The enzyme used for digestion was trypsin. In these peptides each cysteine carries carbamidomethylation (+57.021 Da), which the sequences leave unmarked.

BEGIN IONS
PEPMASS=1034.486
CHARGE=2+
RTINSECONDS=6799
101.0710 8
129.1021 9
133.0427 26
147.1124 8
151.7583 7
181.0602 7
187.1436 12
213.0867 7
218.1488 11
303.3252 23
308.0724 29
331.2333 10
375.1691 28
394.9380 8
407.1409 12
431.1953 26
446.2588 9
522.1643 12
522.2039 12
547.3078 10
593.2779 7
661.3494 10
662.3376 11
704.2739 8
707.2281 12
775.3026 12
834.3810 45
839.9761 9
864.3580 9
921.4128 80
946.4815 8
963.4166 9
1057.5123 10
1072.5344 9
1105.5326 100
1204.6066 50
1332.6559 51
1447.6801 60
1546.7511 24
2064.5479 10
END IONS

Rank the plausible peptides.
TLCM(+15.99)VDGAVALSGDDTN(+0.98)LAK (prob. 99%)

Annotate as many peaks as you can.
1105.5326: y11, 921.4128: y9, 1447.6801: y15, 1332.6559: y14, 1204.6066: y12, 834.3810: y8, 308.0724: internal CM(+15.99), 375.1691: b3, 133.0427: imm(C(cam)), 1546.7511: y16, 187.1436: a2, 522.2039: b4, 522.1643: internal CM(+15.99)VD, 775.3026: b7-H2O, 407.1409: internal CM(+15.99)V, 218.1488: y2, 662.3376: y6, 331.2333: y3, 547.3078: y5, 446.2588: y4, 129.1021: y1-H2O, 864.3580: b8, 963.4166: b9, 147.1124: y1

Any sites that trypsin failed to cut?
Missed sites: 0.